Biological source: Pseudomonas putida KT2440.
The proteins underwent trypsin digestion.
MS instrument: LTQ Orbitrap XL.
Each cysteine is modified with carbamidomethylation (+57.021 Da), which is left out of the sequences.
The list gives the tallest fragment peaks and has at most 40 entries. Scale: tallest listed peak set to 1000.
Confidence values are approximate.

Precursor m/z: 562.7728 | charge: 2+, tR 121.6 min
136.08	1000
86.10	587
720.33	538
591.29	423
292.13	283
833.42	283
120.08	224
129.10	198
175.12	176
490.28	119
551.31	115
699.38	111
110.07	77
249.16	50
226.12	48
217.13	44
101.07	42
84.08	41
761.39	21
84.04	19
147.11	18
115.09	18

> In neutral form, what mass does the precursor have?
M = (m/z − 1.00728) × 2 = 1123.531 Da.

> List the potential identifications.
AGYLEGMVER [very likely, 90%]

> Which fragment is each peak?
E-H2O immonium = 84.04 | L/I immonium = 86.10 | a2+ = 101.07 | Y immonium = 136.08 | y1+ = 175.12 | b3+ = 292.13 | y5+ = 591.29 | y6+ = 720.33 | y7+ = 833.42